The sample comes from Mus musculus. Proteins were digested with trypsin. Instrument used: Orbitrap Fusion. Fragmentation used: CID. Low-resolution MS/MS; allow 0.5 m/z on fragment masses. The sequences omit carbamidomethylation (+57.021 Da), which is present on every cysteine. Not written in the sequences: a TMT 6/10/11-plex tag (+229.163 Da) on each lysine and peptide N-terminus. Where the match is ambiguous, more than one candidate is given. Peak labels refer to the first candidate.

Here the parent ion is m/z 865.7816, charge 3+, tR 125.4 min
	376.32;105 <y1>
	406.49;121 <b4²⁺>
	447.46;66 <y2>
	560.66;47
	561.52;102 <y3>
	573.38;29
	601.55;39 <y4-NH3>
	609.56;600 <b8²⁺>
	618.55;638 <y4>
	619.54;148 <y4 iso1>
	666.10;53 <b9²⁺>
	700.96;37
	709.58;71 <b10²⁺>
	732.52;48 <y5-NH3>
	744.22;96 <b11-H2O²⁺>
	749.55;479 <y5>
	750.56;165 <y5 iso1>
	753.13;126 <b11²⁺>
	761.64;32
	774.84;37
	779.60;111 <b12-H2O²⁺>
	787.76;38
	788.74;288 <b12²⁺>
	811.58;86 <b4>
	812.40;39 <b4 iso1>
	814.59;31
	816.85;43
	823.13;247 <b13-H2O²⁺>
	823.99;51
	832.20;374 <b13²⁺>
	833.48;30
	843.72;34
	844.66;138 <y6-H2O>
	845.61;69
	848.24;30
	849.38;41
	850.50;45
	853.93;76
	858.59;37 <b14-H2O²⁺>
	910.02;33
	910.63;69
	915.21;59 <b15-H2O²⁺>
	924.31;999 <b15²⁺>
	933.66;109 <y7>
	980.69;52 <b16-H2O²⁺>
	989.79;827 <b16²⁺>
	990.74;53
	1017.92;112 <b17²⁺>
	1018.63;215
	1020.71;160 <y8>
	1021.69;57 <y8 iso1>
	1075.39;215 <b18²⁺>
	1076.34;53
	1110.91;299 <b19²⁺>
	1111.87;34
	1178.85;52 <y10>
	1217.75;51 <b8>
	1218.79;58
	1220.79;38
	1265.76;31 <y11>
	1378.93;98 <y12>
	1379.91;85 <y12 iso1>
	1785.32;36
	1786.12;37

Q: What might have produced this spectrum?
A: RYFDSFGDLSSASAIMGNAK
Confidence: firm

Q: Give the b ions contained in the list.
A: b4, b8, b9, b10, b11, b12, b13, b15, b16, b17, b18 and b19.

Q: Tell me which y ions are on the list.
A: y1, y2, y3, y4, y5, y7, y8, y10, y11 and y12.

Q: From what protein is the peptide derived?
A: Hemoglobin subunit beta-1 (Hbb-b1, P02088), residues 41 to 60; the same sequence is also encoded elsewhere (other genes: 3).